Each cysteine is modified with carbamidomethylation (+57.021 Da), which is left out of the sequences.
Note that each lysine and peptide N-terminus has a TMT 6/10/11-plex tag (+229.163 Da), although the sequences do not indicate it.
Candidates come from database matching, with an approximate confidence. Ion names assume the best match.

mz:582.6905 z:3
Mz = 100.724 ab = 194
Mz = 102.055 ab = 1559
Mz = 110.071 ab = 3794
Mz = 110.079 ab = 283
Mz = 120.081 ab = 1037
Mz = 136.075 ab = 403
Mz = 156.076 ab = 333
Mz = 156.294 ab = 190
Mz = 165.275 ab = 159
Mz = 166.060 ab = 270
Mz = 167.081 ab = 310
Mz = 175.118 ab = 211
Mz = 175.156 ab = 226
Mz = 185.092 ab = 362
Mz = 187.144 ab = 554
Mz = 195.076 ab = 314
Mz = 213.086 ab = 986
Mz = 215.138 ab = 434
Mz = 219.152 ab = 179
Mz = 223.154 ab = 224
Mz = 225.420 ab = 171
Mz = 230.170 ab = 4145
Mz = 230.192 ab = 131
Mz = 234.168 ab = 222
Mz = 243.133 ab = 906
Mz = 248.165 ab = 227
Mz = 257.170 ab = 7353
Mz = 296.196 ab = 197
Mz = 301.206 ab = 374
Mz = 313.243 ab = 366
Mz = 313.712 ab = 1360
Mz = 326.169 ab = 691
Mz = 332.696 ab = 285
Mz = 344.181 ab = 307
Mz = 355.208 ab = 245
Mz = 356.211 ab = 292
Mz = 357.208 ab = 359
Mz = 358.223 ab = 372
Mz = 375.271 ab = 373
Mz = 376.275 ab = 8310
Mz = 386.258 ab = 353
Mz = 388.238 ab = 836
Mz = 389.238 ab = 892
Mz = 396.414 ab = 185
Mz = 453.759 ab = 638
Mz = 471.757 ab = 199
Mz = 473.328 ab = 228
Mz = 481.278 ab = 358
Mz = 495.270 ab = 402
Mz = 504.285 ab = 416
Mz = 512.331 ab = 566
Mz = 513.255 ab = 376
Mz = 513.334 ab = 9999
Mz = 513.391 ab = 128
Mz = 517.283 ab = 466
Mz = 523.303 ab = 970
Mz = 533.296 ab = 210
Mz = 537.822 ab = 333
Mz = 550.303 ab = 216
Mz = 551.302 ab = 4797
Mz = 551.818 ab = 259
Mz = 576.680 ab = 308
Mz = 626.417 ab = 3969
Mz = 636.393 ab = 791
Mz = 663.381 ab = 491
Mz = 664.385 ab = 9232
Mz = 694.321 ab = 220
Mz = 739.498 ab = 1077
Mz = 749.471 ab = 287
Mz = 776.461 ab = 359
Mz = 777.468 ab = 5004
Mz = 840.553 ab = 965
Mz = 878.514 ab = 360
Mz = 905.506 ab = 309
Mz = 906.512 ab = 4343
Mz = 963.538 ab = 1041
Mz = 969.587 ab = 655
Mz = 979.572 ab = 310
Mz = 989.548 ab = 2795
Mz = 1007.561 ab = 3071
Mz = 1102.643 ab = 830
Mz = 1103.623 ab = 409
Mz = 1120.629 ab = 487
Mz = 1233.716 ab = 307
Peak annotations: 513.334 -> y2, 664.385 -> b4, 376.275 -> y1, 257.170 -> y2^2, 777.468 -> b5, 551.302 -> b3, 906.512 -> b6, 230.170 -> tag ion, 626.417 -> y3, 110.071 -> immonium H, 1007.561 -> b7, 989.548 -> b7-18, 102.055 -> immonium E, 313.712 -> y3^2, 739.498 -> y4, 523.303 -> a3, 840.553 -> y5, 243.133 -> internal LE, 388.238 -> b2, 636.393 -> a4, 326.169 -> internal LET-18, 969.587 -> y6, 187.144 -> internal TL-28, 215.138 -> internal TL, 136.075 -> immonium Y, 301.206 -> b1, 878.514 -> a6, 576.680 -> p-18^3, 344.181 -> internal LET, 1233.716 -> b9, 749.471 -> a5, 533.296 -> b3-18
Peptide: ASYLLETLLHK 0.99
Chemical formula: C76[13C]8H138N16[15N]2O21; Calculated mass: 1745.0493 Da; Matched intensity: 81%; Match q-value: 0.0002; Precursor neutral mass: 1745.050 Da

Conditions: Sampled organism(s): Gallus gallus. Sample details: strain: specific-pathogen-free chicken; material: bursa of Fabricius; fraction: 5. Peptides were produced with trypsin as the protease. Setup: Q Exactive Plus, HCD.